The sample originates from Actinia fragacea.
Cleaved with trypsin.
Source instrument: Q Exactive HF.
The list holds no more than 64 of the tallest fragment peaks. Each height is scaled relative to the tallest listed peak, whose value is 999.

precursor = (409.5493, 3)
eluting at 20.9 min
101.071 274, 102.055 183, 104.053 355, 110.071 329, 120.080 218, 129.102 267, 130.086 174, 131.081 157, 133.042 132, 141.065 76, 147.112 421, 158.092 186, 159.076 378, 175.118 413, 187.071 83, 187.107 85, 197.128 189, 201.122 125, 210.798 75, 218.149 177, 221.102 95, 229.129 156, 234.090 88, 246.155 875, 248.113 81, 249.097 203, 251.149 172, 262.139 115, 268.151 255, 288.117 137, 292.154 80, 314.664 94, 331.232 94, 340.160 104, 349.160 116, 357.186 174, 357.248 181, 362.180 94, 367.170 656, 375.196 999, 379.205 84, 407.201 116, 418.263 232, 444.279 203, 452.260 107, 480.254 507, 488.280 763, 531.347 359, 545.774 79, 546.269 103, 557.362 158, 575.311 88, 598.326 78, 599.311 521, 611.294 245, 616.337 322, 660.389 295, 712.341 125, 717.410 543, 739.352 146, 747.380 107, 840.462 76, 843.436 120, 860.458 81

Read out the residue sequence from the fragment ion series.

The neutral mass of the precursor (m/z 409.5493, 3+) is 1225.626 Da.

y ladder from the C-terminus, baseline water + proton = 19.018:
y1 175.118: +156.100 = R
y2 246.155: +71.037 = A
y3 375.196: +129.041 = E
y4 488.280: +113.084 = L/I
y5 616.337: +128.057 = Q
y6 747.380: +131.043 = M
y7 860.458: +113.078 = L/I
Intact peptide (MH+) less the final y ion: 366.18 = an open gap

b ladder as read from the N-terminus, with a proton (1.007) as the base:
b ion 367.170: +366.163 = an open gap
b ion 480.254: +113.084 = L/I
b ion 611.294: +131.040 = M
b ion 739.352: +128.058 = Q

Together the steps give [366.163 Da]LMQLEAR, with each open stretch written as its mass. Any L could be I.

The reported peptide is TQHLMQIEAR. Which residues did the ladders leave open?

Gap 366.163 -> TQH (366.165)
The whole peptide comes to 1225.624 Da, against 1225.626 measured.

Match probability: 0.99
Ions assigned: [(175.118, "y1"), (246.155, "y2"), (375.196, "y3"), (488.280, "y4"), (616.337, "y5"), (747.380, "y6"), (860.458, "y7"), (367.170, "b3"), (480.254, "b4"), (611.294, "b5"), (739.352, "b6"), (158.092, "y1-NH3"), (229.129, "y2-NH3"), (357.186, "y3-H2O"), (598.326, "y5-H2O"), (599.311, "y5-NH3"), (843.436, "y7-NH3"), (349.160, "b3-H2O"), (452.260, "a4"), (251.149, "internal HL"), (379.205, "internal QHL"), (101.071, "imm(Q)"), (102.055, "imm(E)"), (104.053, "imm(M)"), (110.071, "imm(H)")]